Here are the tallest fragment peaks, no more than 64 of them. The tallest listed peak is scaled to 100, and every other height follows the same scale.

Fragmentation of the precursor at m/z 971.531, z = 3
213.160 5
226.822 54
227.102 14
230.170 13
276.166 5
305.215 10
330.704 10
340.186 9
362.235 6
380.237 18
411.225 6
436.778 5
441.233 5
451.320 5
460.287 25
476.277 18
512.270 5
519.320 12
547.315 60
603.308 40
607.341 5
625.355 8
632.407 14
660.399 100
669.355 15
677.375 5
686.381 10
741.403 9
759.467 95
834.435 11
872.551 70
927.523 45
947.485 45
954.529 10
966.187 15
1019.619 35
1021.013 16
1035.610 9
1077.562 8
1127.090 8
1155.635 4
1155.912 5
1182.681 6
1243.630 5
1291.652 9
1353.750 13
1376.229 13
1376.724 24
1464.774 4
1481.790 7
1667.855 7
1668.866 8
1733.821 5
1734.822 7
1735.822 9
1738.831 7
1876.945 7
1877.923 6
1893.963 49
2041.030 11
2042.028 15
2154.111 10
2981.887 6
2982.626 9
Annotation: 603.31: y5, 1035.61: y6, 1182.68: y7, 1353.75: y9, 677.38: y9(2+), 1481.79: y10, 741.40: y10(2+), 1667.86: y12, 834.44: y12(2+), 1893.96: y14, 947.49: y14(2+), 2041.03: y15, 1021.01: y15(2+), 2154.11: y16, 1077.56: y16(2+), 1127.09: y17(2+), 362.24: b1, 476.28: b2, 547.32: b3, 660.40: b4, 759.47: b5, 872.55: b6, 1019.62: b7, 1155.64: b16(2+), 1464.77: y10-NH3, 1876.95: y14-NH3, 519.32: a3, 632.41: a4, 213.16: int IV, 227.10: int PE, 305.22: intact tag, 1668.87: y12 isotope, 2042.03: y15 isotope
Possible peptides:
1) [+304.2071]-GNAIVLFPEGEQGNFK[+304.2071]PTTER - 99%
Modified residues: a TMTpro tag on the N-terminus and a TMTpro tag on K16; Elemental formula: C118[13C]14H208N30[15N]4O39; Intensity explained: 66%; Bond coverage: 13 of 20; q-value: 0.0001; Protein: Phospholipid/glycerol acyltransferase domain-containing protein (Bd2719, Q6MJQ1); Position in protein: 123-143; Taxon: Bdellovibrio bacteriovorus; Stretches of unproven order: P8-E9, G10-E11, G13-N14, P17-R21

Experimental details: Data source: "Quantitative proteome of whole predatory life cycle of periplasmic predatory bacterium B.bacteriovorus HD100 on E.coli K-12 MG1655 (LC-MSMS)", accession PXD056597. organism=Bdellovibrio bacteriovorus HD100. The sample: strain: HD100 and K-12 MG1655; material: cell pellet; genotype: wild type; medium: Ca/HEPES buffer. Enzyme: trypsin. Instrument | Orbitrap Fusion Lumos.